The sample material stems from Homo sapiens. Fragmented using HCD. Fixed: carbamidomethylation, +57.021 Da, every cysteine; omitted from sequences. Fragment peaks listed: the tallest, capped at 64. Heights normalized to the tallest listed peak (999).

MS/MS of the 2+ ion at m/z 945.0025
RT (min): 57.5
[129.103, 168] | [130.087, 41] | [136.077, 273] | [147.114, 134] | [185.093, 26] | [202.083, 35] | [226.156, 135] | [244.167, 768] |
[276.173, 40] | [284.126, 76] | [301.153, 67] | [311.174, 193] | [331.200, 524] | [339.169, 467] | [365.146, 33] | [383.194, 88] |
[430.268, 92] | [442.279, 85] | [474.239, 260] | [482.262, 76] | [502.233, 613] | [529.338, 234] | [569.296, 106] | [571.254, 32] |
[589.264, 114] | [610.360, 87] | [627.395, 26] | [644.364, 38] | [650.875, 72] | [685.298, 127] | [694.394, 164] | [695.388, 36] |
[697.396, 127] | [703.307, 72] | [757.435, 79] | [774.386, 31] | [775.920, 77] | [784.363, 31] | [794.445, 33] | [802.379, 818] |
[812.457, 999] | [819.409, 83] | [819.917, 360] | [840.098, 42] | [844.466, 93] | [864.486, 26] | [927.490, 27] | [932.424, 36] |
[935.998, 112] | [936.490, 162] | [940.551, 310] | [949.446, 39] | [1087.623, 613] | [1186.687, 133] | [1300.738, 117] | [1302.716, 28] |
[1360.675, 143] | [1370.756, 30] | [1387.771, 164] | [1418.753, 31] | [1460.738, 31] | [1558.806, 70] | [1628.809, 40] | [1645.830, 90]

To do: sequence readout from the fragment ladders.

In neutral form, the 2+ precursor at m/z 945.0025 has a mass of 1887.990 Da.

y series (read from the C-terminus; start 19.018, water plus a proton):
y1 147.114: +128.096 = K
y2 244.167: +97.053 = P
y3 331.200: +87.033 = S
y4 430.268: +99.068 = V
y5 529.338: +99.070 = V
y6 644.364: +115.026 = D
y8 812.457: +168.093 = a gap that fits A + P (order open)
y9 940.551: +128.094 = K
y10 1087.623: +147.072 = F
y11 1186.687: +99.064 = V
y12 1300.738: +114.051 = N
y13 1387.771: +87.033 = S
From the end of the y ladder to the whole peptide (MH+): 501.23 = a gap of unknown composition

We read the b series from the N-terminus, starting from a proton (1.007):
b? 339.169: +338.162 = a gap of unknown composition
b? 502.233: +163.064 = Y
b? 589.264: +87.031 = S
b? 703.307: +114.043 = N
b? 802.379: +99.072 = V
b? 949.446: +147.067 = F
b? 1360.675: +411.229 = a gap of unknown composition
b? 1558.806: +198.131 = perhaps V + V
b? 1645.830: +87.024 = S
(MH+ - H2O) less the final b ion: 225.16 = a gap that fits K + P (order open)

Partial sequence: [gap 338.162]YSNVFK[gap 168.093]DVVSPK.

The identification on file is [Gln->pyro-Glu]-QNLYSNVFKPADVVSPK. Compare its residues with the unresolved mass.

338.162 Da is [Gln->pyro-Glu]-QNL, whose residues add up to 338.159.
168.093 Da is PA, whose residues add up to 168.090.
Calculated mass 1887.973 Da; observed 1887.990 Da.

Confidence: confident
Fragment assignments:
147.11	y1
244.17	y2
331.20	y3
430.27	y4
529.34	y5
644.36	y6
812.46	y8
940.55	y9
1087.62	y10
1186.69	y11
1300.74	y12
650.88	y12(2+)
1387.77	y13
694.39	y13(2+)
775.92	y14(2+)
339.17	b3
502.23	b4
589.26	b5
703.31	b6
802.38	b7
949.45	b8
1360.68	b12
1558.81	b14
1645.83	b15
129.10	y1-H2O
130.09	y1-NH3
226.16	y2-H2O
697.40	y7-H2O
794.45	y8-H2O
1370.76	y13-NH3
571.25	b5-H2O
685.30	b6-H2O
784.36	b7-H2O
932.42	b8-NH3
1628.81	b15-NH3
311.17	a3
474.24	a4
774.39	a7
936.00	precursor-H2O(2+)
936.49	precursor-NH3(2+)
185.09	internal-SP
202.08	internal-SN
276.17	internal-FK
284.13	internal-PAD
301.15	internal-SNV
365.15	internal-YSN
383.19	internal-PADV
482.26	internal-PADVV
569.30	internal-PADVVS
136.08	immonium Y